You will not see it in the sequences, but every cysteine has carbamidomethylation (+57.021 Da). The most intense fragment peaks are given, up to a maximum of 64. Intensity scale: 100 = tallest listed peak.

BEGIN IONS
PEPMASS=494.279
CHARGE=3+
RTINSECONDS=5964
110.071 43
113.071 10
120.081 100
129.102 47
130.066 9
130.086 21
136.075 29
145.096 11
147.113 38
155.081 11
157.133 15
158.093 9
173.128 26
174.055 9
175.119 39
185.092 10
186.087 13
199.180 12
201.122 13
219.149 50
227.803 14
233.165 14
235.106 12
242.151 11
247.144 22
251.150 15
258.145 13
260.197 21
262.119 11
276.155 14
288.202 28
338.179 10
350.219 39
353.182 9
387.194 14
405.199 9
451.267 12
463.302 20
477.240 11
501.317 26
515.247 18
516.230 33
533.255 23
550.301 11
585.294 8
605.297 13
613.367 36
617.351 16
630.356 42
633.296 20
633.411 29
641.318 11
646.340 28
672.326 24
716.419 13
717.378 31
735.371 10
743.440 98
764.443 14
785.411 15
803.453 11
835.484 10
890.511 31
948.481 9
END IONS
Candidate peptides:
1. VLHLIGMALQEEK 0.99
Chemical formula: C66H113N17O19S
Share of listed intensity explained: 32%
Bonds covered: 9 of 12
From protein: E3 ubiquitin-protein ligase UBR2 (Ubr2, Q6WKZ8)
Position in protein: 924-936
Organism: Mus musculus
Observed mass: 1479.815 Da
Fragment matches:
129.10  y_1-H2O
110.07  imm H
350.22  b_3
147.11  y_1
516.23  y_4-NH3
717.38  y_6
633.41  b_6
646.34  y_5
533.26  y_4
130.09  y_1-NH3
463.30  b_4
515.25  y_4-H2O
276.16  y_2
764.44  b_7
258.15  y_2-H2O
835.48  b_8
405.20  y_3
130.07  y_2-NH3 2+

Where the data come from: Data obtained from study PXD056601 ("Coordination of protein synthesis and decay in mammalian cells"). Material from Mus musculus was analysed. Proteins were digested with trypsin. Peptides were fragmented with HCD and the spectra were recorded on Orbitrap Exploris 480.